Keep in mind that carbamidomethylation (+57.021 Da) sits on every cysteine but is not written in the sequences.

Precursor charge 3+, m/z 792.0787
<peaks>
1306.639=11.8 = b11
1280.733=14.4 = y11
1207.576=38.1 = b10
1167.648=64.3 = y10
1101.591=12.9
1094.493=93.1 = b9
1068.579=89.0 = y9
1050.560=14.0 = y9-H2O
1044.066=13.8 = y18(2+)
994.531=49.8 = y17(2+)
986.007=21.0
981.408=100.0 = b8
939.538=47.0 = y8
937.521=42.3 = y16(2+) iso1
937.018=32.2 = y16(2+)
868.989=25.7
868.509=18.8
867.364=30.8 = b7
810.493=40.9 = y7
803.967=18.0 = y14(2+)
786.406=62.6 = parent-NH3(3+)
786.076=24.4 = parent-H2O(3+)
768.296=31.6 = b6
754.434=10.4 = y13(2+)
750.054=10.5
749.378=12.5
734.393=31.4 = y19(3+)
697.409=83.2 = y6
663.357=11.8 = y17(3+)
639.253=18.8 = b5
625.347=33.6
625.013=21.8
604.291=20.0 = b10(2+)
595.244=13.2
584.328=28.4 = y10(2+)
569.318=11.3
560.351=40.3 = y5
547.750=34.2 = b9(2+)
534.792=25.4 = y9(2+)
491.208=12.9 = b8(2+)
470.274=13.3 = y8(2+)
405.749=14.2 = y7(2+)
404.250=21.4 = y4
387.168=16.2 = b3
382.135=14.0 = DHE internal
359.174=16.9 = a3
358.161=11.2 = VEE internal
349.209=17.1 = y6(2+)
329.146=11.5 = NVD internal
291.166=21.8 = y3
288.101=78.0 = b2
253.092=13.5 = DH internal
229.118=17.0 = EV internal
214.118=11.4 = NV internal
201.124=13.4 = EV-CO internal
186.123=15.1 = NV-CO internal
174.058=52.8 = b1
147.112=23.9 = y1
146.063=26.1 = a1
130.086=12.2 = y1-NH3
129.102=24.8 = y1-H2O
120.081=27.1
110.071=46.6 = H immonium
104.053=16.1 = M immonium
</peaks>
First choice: [+42.0106]-MNVDHEVNLLVEEIHRLGSK
Probability correct: 0.99
PTMs: acetylation on the N-terminus | Monoisotopic mass: 2373.2111 Da | Share of listed intensity explained: 89% | Protein: Costars family protein ABRACL (ABRACL, Q9P1F3) | Location: 1-20 | Species: Homo sapiens | Residues whose order the peaks leave open: G18-S19

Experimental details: In terms of species, the sample is from Homo sapiens. Sample details: method: Q Exactive, LC-MS/MS. Digest: trypsin. The data were collected using HCD fragmentation.